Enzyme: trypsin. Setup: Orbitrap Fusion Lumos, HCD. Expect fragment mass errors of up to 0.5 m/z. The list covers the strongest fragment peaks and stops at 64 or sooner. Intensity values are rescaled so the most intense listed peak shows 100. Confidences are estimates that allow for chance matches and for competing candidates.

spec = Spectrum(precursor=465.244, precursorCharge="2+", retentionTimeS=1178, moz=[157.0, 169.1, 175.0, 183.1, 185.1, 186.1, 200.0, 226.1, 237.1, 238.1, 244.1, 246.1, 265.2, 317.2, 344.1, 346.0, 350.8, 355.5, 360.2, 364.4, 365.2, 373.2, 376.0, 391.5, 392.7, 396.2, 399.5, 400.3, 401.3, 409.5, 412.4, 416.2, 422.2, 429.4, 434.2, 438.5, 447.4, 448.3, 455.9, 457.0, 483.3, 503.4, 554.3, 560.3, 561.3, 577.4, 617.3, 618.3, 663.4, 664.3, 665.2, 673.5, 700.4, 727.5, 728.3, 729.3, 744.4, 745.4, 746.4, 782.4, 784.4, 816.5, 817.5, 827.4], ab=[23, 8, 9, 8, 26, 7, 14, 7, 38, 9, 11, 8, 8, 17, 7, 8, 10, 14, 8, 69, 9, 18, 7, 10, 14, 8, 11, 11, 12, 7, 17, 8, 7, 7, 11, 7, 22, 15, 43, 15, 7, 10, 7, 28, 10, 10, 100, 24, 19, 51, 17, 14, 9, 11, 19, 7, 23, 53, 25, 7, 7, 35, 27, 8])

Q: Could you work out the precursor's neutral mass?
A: Evaluating 2 × (m/z − 1.00728) gives 928.473 Da.

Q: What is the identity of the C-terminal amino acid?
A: Arginine, written R.

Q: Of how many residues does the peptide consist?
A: It contains 10 residues.

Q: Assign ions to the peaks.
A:
ion	m/z
y1	175.0
b2	185.1
y2	246.1
y3	317.2
y8-H2O 2+	364.4
y8 2+	373.2
prec-H2O 2+	455.9
y5	503.4
y6	560.3
y6 13C	561.3
y7	617.3
y7 13C	618.3
y8-NH3	728.3
y8-NH3 13C	729.3
y8	745.4
y8 13C	746.4
y9	816.5

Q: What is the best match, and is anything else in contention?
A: {"IAQGGGEAAR": "99%"}

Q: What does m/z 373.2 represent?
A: The signal at m/z 373.2 corresponds to y8 2+, namely the last 8 residues (QGGGEAAR), charge 2+.

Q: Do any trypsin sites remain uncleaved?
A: Count: 0.